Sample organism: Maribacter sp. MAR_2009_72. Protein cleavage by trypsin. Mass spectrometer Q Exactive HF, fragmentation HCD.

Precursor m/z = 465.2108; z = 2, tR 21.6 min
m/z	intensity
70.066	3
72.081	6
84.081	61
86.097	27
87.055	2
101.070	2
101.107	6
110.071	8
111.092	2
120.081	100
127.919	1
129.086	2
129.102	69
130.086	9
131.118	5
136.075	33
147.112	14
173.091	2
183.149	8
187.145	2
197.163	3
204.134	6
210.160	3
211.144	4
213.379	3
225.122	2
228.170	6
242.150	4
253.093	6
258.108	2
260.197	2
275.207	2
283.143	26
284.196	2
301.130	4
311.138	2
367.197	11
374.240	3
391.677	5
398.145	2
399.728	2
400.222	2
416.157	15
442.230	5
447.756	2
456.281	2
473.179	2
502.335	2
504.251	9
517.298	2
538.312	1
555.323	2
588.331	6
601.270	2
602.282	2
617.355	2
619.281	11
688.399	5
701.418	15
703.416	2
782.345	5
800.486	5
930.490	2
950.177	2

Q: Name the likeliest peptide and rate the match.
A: FYDHYGK, probability 99%

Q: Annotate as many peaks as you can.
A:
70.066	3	?
72.081	6	?
84.081	61	Imm-K-17
86.097	27	?
87.055	2	?
101.070	2	?
101.107	6	Imm-K
110.071	8	Imm-H
111.092	2	?
120.081	100	Imm-F
127.919	1	?
129.086	2	?
129.102	69	y1-18
130.086	9	y1-17
131.118	5	?
136.075	33	Imm-Y
147.112	14	y1
173.091	2	?
183.149	8	?
187.145	2	?
197.163	3	?
204.134	6	y2
210.160	3	?
211.144	4	?
213.379	3	?
225.122	2	?
228.170	6	?
242.150	4	?
253.093	6	DH internal
258.108	2	?
260.197	2	?
275.207	2	?
283.143	26	a2
284.196	2	?
301.130	4	HY internal
311.138	2	b2
367.197	11	y3
374.240	3	?
391.677	5	y6^2
398.145	2	?
399.728	2	?
400.222	2	?
416.157	15	YDH internal
442.230	5	?
447.756	2	?
456.281	2	?
473.179	2	DHYG internal
502.335	2	?
504.251	9	y4
517.298	2	?
538.312	1	?
555.323	2	?
588.331	6	?
601.270	2	y5-18
602.282	2	?
617.355	2	?
619.281	11	y5
688.399	5	?
701.418	15	?
703.416	2	?
782.345	5	y6
800.486	5	?
930.490	2	?
950.177	2	?

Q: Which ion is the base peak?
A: The peak at m/z 120.081 is the ion Imm-F, which here means the immonium ion of phenylalanine.

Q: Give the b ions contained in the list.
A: b2.